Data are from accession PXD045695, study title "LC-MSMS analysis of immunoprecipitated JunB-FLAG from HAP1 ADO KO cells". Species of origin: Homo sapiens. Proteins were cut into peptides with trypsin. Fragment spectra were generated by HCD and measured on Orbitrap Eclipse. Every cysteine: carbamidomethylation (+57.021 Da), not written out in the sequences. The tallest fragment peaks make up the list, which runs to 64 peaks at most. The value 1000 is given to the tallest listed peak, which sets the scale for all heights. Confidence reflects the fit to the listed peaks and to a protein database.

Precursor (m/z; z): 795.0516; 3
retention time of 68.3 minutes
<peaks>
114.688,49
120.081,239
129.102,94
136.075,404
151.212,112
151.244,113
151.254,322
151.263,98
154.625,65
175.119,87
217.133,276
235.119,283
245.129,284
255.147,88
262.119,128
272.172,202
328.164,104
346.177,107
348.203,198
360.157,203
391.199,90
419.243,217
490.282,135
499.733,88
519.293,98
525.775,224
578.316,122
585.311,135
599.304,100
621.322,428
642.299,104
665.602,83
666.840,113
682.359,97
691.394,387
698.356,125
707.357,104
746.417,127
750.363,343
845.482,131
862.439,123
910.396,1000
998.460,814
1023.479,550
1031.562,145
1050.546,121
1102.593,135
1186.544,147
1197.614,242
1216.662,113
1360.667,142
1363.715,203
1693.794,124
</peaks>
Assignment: PFVPHIPFDFYLCEMAFPR
Chance of being right: 0.90
Alternative assignments: nothing close
Chemical formula: C116H159N25O26S2; Explained intensity: 62%; Measured neutral mass: 2382.133 Da; Residues the ladder does not order: P1-F2, V3-H5, P7-D9
Ions assigned: {"Imm-F": 120.081, "Imm-Y": 136.075, "y1": 175.119, "a2": 217.133, "int. PH": 235.119, "b2": 245.129, "y2-NH3": 255.147, "y2": 272.172, "int. PHI": 348.203, "int. PFD": 360.157, "y3": 419.243, "y4": 490.282, "b9^2+": 525.775, "b5": 578.316, "b10^2+": 599.304, "y5": 621.322, "b6": 691.394, "int. PHIPFD": 707.357, "y6": 750.363, "y7": 910.396, "y8": 1023.479, "b9": 1050.546, "y9": 1186.544, "b10": 1197.614, "b11": 1360.667}
Probable second peptide in the scan: RPLESDQGDPFTLFNVFNAWVQVKSER (4+), giving y4 519.293, y6 746.417, y7 845.482, b9 998.460, y8 1031.562, y11 1363.715